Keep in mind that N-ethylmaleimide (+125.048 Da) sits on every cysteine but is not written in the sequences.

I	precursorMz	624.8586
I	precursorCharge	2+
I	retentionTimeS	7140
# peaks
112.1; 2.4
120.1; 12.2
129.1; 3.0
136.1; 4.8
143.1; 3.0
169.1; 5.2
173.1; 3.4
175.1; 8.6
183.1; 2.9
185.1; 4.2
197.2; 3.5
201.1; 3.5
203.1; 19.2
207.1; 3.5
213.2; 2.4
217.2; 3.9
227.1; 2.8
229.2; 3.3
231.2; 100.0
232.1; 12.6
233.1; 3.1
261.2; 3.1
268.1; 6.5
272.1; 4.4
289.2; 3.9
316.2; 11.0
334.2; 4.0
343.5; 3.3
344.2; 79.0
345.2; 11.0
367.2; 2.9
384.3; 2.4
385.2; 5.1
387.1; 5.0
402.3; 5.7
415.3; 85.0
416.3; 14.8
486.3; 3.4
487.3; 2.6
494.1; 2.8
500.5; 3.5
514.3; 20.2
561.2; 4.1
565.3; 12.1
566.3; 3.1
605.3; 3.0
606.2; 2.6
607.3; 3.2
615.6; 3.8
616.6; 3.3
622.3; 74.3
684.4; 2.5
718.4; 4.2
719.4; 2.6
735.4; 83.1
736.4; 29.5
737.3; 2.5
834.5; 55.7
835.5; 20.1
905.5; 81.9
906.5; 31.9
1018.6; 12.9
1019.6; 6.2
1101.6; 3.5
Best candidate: [Delta:H(2)C(2)]-FGIAVLGYLNR
Match confidence: very likely, 85%
Monoisotopic mass: 1247.7026 Da | Error: +0.0 ppm | Explained intensity: 86% | Bonds covered: 9 of 10 | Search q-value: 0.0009 | Measured neutral mass: 1247.703 Da | Stretches of unproven order: F1-G2
Ion assignments: 175.1 (y1) | 289.2 (y2) | 402.3 (y3) | 565.3 (y4) | 622.3 (y5) | 735.4 (y6) | 834.5 (y7) | 905.5 (y8) | 1018.6 (y9) | 231.2 (b2) | 344.2 (b3) | 415.3 (b4) | 514.3 (b5) | 684.4 (b7) | 272.1 (y2-17) | 384.3 (y3-18) | 385.2 (y3-17) | 605.3 (y5-17) | 718.4 (y6-17) | 213.2 (b2-18) | 203.1 (a2) | 316.2 (a3) | 486.3 (a5) | 120.1 (imm F) | 136.1 (imm Y) | 416.3 (b4 13C) | 566.3 (y4 13C) | 736.4 (y6 13C) | 835.5 (y7 13C) | 906.5 (y8 13C) | 1019.6 (y9 13C)

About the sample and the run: Species listed for the study: Homo sapiens and Mus musculus. Recorded for this sample: extract: in-gel tryptic digest. Cleavage enzyme: trypsin. Setup: Orbitrap Fusion Lumos, HCD. MS2 resolution: low (0.5 m/z tolerance).